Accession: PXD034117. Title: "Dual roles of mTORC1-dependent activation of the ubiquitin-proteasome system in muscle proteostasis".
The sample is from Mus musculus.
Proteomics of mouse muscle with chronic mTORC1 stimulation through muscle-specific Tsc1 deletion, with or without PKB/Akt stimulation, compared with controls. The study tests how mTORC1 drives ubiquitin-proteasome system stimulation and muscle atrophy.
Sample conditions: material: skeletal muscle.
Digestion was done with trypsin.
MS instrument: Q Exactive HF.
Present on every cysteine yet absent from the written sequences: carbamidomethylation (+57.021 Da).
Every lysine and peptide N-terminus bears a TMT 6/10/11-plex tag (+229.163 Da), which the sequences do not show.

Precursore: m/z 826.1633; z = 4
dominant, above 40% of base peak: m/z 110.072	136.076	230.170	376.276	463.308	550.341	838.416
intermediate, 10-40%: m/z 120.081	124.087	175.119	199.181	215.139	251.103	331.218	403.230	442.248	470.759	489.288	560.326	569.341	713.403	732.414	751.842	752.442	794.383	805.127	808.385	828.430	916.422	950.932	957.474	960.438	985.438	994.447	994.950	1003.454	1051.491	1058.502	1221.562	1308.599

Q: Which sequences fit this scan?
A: TASAYDYGYSHGLTDSSLLLEDYSSK
Match confidence: 99%

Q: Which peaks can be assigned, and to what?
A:
- intact tag, 230.170
- y1, 376.276
- imm(Y), 136.076
- y3, 550.341
- y2, 463.308
- b6, 838.416
- imm(H), 110.072
- b17-H2O 2+ isotope, 994.950
- y4, 713.403
- b12 2+, 751.842
- y5, 828.430
- b17-H2O 2+, 994.447
- b15 2+, 916.422
- b8, 1058.502
- b4, 560.326
- b13 2+, 808.385
- y6, 957.474
- b10, 1308.599
- b9, 1221.562
- YS internal, 251.103
- b3, 489.288
- b1, 331.218
- b16-H2O 2+, 950.932
- b17 2+, 1003.454
- LT internal, 215.139

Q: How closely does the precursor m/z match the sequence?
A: The theoretical value, m/z 826.1593, yields a relative error of +4.9 ppm.

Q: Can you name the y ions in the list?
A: y1, y2, y3, y4, y5 and y6.

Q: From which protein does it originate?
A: Myomesin-1 (Myom1, Q62234), residues 97 to 122.

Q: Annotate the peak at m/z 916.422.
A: The ion observed at m/z 916.422 is b15 2+. It represents the first 15 residues (TASAYDYGYSHGLTD), charge 2+.